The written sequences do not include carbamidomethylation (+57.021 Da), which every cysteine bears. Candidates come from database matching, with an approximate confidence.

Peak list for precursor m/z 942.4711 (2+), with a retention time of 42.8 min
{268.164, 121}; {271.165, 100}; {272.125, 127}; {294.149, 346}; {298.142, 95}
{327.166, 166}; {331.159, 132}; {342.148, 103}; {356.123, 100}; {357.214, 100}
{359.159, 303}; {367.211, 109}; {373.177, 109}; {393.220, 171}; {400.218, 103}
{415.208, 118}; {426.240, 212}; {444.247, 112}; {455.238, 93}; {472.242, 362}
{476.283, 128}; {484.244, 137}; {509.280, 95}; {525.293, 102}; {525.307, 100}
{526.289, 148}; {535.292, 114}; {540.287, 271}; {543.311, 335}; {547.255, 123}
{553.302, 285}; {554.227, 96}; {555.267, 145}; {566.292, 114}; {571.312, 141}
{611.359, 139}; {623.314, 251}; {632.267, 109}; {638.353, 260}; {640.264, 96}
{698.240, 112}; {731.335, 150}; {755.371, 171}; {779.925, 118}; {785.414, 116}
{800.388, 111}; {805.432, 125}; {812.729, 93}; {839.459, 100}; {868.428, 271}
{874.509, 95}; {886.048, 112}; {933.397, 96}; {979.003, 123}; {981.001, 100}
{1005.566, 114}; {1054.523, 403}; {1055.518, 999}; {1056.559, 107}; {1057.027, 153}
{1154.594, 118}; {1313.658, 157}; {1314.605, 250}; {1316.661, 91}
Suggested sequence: GVDSIVCVSVNDVFVM[+15.9949]K
How sure: near certain
Runners-up: n/a
PTMs: oxidation on M16; Formula: C81H134N20O27S2; Precursor mass error: +5.7 ppm; Bonds covered: 10 of 16; Neutral mass: 1882.928 Da; Residues the ladder does not order: G1-D3, S9-V10, N11-V13, M16-K17
Labelled peaks: y2 (294.149); y3 (393.220); y4 (540.287); y7 (868.428); y9 (1054.523); b3 (272.125); b4 (359.159); b5 (472.242); b6 (571.312); b7 (731.335); b6-H2O (553.302); a5 (444.247); int. VSVN (400.218)

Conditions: Species: Caulobacter vibrioides NA1000. Experimental condition: strain: NA1000; material: whole cells. Enzyme used for proteolysis: trypsin. Instrument of acquisition: timsTOF Pro.